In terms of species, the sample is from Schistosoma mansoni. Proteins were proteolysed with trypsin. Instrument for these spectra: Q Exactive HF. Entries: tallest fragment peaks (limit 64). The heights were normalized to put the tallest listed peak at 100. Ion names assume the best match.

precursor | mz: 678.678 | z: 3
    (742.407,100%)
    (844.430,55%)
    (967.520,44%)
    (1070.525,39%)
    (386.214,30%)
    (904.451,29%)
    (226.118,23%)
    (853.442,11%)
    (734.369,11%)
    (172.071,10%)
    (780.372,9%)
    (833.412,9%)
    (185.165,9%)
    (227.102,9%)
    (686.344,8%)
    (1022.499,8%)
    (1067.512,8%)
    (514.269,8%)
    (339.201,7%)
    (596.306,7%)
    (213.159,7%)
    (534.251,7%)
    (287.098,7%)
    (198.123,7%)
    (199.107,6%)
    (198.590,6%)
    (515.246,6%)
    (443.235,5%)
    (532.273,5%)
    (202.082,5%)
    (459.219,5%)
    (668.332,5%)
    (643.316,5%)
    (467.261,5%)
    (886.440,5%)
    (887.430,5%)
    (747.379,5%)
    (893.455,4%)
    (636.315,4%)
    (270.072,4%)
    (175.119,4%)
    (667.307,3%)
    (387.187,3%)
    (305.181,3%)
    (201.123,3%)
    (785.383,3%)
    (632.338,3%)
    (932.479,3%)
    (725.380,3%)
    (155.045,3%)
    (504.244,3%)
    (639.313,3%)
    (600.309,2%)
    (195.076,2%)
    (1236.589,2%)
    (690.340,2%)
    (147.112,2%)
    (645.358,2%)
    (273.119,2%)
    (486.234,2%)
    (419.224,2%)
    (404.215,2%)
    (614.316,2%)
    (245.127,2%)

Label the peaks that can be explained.
147.112 y1
404.215 y3
532.273 y4
645.358 y5
742.407 y6
967.520 y8
202.082 b2
273.119 b3
686.344 b7
833.412 b8
904.451 b9
1067.512 b10
387.187 y3-NH3
515.246 y4-NH3
853.442 y7-NH3
668.332 b7-H2O
886.440 b9-H2O
887.430 b9-NH3
245.127 a3
198.123 internal PQ-CO
226.118 internal PQ
339.201 internal QPL
467.261 internal QPLQ
486.234 internal YPQP
504.244 internal PSTFA
596.306 internal PLQQE
667.307 internal PSTFAY

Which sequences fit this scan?
SNAKPSTFAYPQPLQQEK (99%)
Probable co-eluting peptide: NGDPEPFVDPNR/2 at m/z 678.81, with b2 172.071, y1 175.119, b3 287.098, y3 386.214, y5 600.309, y6 747.379, y7 844.430, y9 1070.525